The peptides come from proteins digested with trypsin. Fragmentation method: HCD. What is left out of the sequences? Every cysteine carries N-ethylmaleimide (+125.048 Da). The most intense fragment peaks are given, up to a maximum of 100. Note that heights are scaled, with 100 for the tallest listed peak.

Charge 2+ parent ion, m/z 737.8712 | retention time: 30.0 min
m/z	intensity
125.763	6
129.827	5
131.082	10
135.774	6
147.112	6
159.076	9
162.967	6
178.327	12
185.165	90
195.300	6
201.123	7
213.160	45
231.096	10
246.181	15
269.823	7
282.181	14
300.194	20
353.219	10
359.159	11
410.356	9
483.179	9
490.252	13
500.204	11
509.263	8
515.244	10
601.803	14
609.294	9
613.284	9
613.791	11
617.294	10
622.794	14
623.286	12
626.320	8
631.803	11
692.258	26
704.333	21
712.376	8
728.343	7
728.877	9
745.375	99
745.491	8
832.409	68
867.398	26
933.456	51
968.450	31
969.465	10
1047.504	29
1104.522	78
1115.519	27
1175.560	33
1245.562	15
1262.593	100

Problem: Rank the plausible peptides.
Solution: LVSAGNTSPSAEDVK
ID confidence: 99%

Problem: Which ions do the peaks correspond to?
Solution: 147.112 [y1] | 246.181 [y2] | 490.252 [y4] | 745.375 [y7] | 832.409 [y8] | 933.456 [y9] | 1047.504 [y10] | 1104.522 [y11] | 1175.560 [y12] | 1262.593 [y13] | 631.803 [y13++] | 213.160 [b2] | 300.194 [b3] | 728.343 [y7-NH3] | 515.244 [y10-H2O++] | 1245.562 [y13-NH3] | 622.794 [y13-H2O++] | 623.286 [y13-NH3++] | 282.181 [b3-H2O] | 353.219 [b4-H2O] | 626.320 [b7-NH3] | 185.165 [a2] | 728.877 [precursor-H2O++] | 131.082 [internal-SA-CO] | 159.076 [internal-SA] | 500.204 [internal-PSAED]

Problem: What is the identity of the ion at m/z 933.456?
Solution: The ion observed at m/z 933.456 is y9. It represents the last 9 residues (TSPSAEDVK), charge 1+.

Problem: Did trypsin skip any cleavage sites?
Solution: It has none.

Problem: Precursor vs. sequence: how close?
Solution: That is an error of -2.2 ppm, since the calculated m/z is 737.8728.